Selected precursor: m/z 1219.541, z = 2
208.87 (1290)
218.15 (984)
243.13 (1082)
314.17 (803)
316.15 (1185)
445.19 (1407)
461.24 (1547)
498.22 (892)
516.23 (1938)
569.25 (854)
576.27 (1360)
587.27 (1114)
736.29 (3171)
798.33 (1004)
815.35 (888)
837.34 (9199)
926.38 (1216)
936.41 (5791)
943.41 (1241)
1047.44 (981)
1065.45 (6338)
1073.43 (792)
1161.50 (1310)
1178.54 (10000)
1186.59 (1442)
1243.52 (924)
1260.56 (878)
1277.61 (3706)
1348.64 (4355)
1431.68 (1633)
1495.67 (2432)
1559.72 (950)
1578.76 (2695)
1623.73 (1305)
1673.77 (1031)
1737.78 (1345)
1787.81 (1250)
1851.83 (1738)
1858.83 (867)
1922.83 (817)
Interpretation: SDLEAANNQM(ox)AVLEVTC(cam)DNEAK [0.99]
PTMs: oxidation on M10 and carbamidomethylation on C17
Monoisotopic mass: 2437.0737 Da
Share of listed intensity explained: 90%
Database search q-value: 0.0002
From protein: Uncharacterized protein (pdam_00001018, A0A3M6T619)
Protein positions: 1291-1312
Measured neutral mass: 2437.067 Da
Order not shown by the fragments: S1-L3, N19-E20, A21-K22
Fragment annotation:
y2: 218.15
y4: 461.24
y5: 576.27
y6: 736.29
y7: 837.34
y8: 936.41
y9: 1065.45
y10: 1178.54
y11: 1277.61
y12: 1348.64
y13: 1495.67
y14: 1623.73
y15: 1737.78
y16: 1851.83
y17: 1922.83
b3: 316.15
b4: 445.19
b5: 516.23
b6: 587.27
b8: 815.35
b9: 943.41
b11: 1161.50
b12: 1260.56
y9-18: 1047.44
y13-64: 1431.68
y15-64: 1673.77
b5-18: 498.22
b6-18: 569.25
b8-17: 798.33
b9-17: 926.38
b10-17: 1073.43
b12-17: 1243.52
internal LE: 243.13
internal LEA: 314.17

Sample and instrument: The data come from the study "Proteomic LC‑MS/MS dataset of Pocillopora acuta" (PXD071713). The sample under study is from Pocillopora acuta. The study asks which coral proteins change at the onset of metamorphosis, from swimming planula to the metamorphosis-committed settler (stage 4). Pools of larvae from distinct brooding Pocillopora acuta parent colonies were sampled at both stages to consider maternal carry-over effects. Conditions of this sample: material: whole larvae (pool of 10); time: stage 4 settler. For digestion, trypsin was used. Acquisition: HCD on Q Exactive HF.